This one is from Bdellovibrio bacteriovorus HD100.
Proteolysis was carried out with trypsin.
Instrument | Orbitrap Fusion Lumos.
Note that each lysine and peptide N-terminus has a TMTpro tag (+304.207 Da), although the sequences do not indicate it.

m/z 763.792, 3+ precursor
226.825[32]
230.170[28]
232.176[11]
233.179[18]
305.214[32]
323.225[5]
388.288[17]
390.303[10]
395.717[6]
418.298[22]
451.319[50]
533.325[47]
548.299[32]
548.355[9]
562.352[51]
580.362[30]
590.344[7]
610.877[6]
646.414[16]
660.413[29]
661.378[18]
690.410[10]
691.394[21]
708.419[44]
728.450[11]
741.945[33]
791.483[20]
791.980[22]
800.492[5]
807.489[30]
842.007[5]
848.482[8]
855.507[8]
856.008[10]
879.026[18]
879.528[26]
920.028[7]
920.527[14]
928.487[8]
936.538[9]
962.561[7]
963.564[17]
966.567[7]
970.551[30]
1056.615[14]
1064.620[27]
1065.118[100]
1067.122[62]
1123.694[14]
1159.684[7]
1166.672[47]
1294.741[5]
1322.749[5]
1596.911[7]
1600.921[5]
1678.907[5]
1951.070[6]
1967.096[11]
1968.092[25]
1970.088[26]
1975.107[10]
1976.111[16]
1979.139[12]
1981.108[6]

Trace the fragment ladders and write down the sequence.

The neutral mass is 2288.354 Da for the 3+ precursor at m/z 763.792.

y series, read from the C-terminus, beginning at water plus a proton (19.018):
y1 451.319: +432.301 = K(+304.21)
y2 580.362: +129.043 = E
y3 708.419: +128.057 = Q
y4 807.489: +99.070 = V
y5 970.551: +163.062 = Y
y7 1166.672: +196.121 = a gap (could be P + V, in either order)
Gap between the last y ion and the whole peptide (MH+): 1122.69 = a gap, not read here

b series | from N-terminus | start H+ (1.007):
b1 418.298: +417.291 = L/I with the terminal +304.21
b2 533.325: +115.027 = D
b3 590.344: +57.019 = G
b4 691.394: +101.050 = T
b5 1123.694: +432.300 = K(+304.21)

Combined: LDGTK[gap 196.121]YVQEK. These steps give only the mass of each gap. Any L could be I.

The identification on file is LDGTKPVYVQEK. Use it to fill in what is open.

- PV: calculated 196.121, observed 196.121
The whole peptide comes to 2288.356 Da, against 2288.354 measured.

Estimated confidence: confident
Peak identities: 305.214 intact tag, 390.303 a1, 418.298 b1, 451.319 y1, 533.325 b2, 562.352 b5^2, 580.362 y2, 590.344 b3, 610.877 b6^2, 660.413 b7^2, 690.410 y3-18, 691.394 b4, 708.419 y3, 741.945 b8^2, 791.483 b9^2, 791.980 b9^2 iso1, 807.489 y4, 842.007 y9-17^2, 855.507 b10^2, 856.008 b10^2 iso1, 879.026 y10^2, 879.528 y10^2 iso1, 920.028 b11^2, 920.527 b11^2 iso1, 936.538 y11^2, 970.551 y5, 1123.694 b5, 1166.672 y7